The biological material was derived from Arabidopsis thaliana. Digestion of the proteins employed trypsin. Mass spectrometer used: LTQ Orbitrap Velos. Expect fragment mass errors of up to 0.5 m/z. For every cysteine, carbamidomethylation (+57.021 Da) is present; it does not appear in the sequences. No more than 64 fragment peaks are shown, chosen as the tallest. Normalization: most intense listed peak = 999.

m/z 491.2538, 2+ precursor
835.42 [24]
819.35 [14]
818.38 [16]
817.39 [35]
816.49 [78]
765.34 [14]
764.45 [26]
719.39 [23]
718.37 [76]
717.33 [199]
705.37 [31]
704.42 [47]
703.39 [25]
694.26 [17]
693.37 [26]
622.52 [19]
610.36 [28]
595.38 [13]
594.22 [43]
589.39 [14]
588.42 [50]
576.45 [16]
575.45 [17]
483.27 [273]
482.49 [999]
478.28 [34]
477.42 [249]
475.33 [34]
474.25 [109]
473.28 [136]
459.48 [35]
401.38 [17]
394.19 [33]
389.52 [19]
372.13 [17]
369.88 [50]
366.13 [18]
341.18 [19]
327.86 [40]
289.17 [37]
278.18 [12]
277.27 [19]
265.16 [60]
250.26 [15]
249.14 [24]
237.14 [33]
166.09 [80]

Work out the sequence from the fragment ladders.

The 2+ precursor at m/z 491.2538 corresponds to a neutral mass of 980.493 Da.

y ladder as read from the C-terminus, with water plus a proton (19.018) as the base:
y ion 289.17: +270.15 = a gap, perhaps N + R
y ion 588.42: +299.25 = a gap, perhaps L/I + W
y ion 717.33: +128.91 = E
y ion 816.49: +99.16 = V
Interval from the last y ion to the full peptide (MH+): 165.01 = a gap that this step does not resolve

b series, reading in from the N-terminus, initial value a proton (1.007):
b ion 166.09: +165.08 = a gap that this step does not resolve
b ion 265.16: +99.07 = V
b ion 394.19: +129.03 = E
b ion 594.22: +200.03 = a gap, perhaps A + E, or L/I + S, or T + V
b ion 693.37: +99.15 = V
b ion 764.45: +71.08 = A
b ion 835.42: +70.97 = A
MH+ less water exceeds the last b ion by 128.07, corresponding to K/Q

Reading, N- to C-terminus: [165.08]VE[200.03]VAA(K/Q) (unresolved stretches are given as masses).

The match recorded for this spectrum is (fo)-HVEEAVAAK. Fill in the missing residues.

The gap of 165.08 is (fo)-H, calculated 165.054.
The gap of 200.03 is EA, calculated 200.080.
Whole peptide: calculated 980.493 Da, measured 980.493.

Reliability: 85%
Peaks accounted for:
m/z 166.09: b1
m/z 237.14: a2
m/z 265.16: b2
m/z 289.17: y3
m/z 394.19: b3
m/z 482.49: p-H2O++
m/z 588.42: y6
m/z 589.39: y6 iso1
m/z 594.22: b5
m/z 595.38: b5 iso1
m/z 693.37: b6
m/z 717.33: y7
m/z 718.37: y7 iso1
m/z 764.45: b7
m/z 765.34: b7 iso1
m/z 816.49: y8
m/z 835.42: b8